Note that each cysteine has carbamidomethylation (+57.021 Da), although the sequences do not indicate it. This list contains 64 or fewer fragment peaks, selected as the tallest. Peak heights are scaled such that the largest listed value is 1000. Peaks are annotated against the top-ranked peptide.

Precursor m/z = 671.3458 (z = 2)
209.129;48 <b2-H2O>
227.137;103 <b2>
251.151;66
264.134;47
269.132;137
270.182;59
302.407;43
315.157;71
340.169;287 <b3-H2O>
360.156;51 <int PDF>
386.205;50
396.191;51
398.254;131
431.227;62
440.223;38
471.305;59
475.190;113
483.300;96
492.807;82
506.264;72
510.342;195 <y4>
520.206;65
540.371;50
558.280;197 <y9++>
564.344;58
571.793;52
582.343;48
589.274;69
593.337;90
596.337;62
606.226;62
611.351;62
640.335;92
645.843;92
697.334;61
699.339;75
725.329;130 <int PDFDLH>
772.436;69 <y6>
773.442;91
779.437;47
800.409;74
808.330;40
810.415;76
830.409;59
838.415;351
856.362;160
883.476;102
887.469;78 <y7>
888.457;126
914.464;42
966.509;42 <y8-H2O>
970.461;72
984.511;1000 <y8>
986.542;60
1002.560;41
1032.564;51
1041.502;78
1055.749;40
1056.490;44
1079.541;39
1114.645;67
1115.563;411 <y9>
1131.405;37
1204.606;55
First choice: IP[+15.9949]MPDFDLHLK
Confidence in the match: possible, 60%
Competing matches: IPM[+15.9949]PDFDLHLK, possible, 40%
Taxon: Homo sapiens

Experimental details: Species sampled: Homo sapiens. Proteins were subjected to digestion with trypsin. Data were collected on timsTOF Pro. Processing: isotope clusters collapsed and converted to charge 1; other peaks left as measured.